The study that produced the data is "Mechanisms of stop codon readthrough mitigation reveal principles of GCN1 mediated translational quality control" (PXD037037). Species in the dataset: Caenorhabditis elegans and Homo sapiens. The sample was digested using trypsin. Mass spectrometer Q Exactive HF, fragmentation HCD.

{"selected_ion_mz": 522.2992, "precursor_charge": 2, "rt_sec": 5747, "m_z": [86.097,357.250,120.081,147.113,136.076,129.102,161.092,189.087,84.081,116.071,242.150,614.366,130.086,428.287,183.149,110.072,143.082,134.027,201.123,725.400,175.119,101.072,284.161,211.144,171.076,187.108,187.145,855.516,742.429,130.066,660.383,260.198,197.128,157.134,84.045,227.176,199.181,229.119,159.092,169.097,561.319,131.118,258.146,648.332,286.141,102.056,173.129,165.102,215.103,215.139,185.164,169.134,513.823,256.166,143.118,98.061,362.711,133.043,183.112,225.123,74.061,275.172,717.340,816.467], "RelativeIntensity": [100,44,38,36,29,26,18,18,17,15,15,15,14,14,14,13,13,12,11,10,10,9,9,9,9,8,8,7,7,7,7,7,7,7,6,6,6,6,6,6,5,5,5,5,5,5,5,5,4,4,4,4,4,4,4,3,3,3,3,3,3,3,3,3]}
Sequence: STLQWAPIK [99%]
PTMs: none
Molecular formula: C49H78N12O13
Calculated monoisotopic mass: 1042.5811 Da
Share of listed intensity explained: 61%
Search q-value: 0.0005
Protein's organism: Caenorhabditis elegans
Precursor neutral mass: 1042.584 Da
Residues whose order the peaks leave open: S1-T2
Labelled peaks: 86.10: immonium L/I, 357.25: y3, 147.11: y1, 129.10: y1-H2O, 161.09: a2, 189.09: b2, 84.08: immonium K-NH3, 242.15: internal-LQ, 614.37: y5, 130.09: y1-NH3, 428.29: y4, 183.15: internal-PI-CO, 725.40: y6-NH3, 101.07: immonium Q, 284.16: b3-H2O, 211.14: internal-PI, 171.08: b2-H2O, 187.15: internal-TL-CO, 855.52: y7, 742.43: y6, 260.20: y2, 197.13: internal-TL-H2O, 84.05: immonium Q-NH3, 159.09: immonium W, 169.10: internal-AP, 215.14: internal-TL, 74.06: immonium T